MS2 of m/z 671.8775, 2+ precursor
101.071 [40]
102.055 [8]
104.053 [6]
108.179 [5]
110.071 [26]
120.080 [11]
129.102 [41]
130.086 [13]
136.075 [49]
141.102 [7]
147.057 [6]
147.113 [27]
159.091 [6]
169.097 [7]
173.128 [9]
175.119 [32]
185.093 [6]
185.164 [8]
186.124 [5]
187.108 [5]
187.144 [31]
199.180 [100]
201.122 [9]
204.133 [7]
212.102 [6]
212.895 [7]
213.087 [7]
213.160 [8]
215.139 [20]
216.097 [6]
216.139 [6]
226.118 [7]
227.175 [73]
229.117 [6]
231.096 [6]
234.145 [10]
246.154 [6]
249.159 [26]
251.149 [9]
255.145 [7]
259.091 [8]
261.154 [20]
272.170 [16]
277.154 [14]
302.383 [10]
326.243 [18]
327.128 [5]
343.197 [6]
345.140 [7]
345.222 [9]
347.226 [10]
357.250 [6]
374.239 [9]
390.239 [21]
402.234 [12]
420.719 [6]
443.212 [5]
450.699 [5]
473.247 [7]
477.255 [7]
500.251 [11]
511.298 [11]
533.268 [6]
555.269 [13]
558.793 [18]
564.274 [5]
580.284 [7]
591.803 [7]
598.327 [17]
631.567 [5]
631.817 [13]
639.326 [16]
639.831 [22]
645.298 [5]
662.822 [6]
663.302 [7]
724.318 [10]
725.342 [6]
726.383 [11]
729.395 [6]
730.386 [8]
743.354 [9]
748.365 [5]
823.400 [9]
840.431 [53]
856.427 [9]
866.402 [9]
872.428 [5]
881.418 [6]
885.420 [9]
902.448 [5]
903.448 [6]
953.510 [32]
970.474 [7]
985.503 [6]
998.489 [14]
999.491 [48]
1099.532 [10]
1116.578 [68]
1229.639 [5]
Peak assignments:
* 147.113 = y1 +K
* 261.154 = y2 +N
* 374.239 = y3 +L
* 511.298 = y4 +H
* 598.327 = y5 +S
* 726.383 = y6 +Q
* 840.431 = y7 +N
* 420.719 = y7++
* 953.510 = y8 +L
* 477.255 = y8++
* 1116.578 = y9 +Y
* 558.793 = y9++
* 227.175 = b2 +II
* 390.239 = b3 +Y
* 129.102 = y1-H2O
* 130.086 = y1-NH3
* 823.400 = y7-NH3
* 199.180 = a2
* 216.097 = internal QS
* 249.159 = internal IY-CO
* 251.149 = internal HL
* 277.154 = internal IY
* 101.071 = immonium Q
* 110.071 = immonium H
* 136.075 = immonium Y
Interpretation: IIYLNQSHLNK [0.99]
Theoretical neutral mass: 1341.7405 Da
Mass error: -0.0 ppm
Intensity explained: 50%
Cleavages seen: 9 of 10
Precursor neutral mass: 1341.740 Da
Residues whose order the peaks leave open: none

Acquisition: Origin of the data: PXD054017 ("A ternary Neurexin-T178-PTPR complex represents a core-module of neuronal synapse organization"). Species in the dataset: Mus musculus and Rattus norvegicus. Proteolytic enzyme: trypsin. Which fragmentation method? HCD.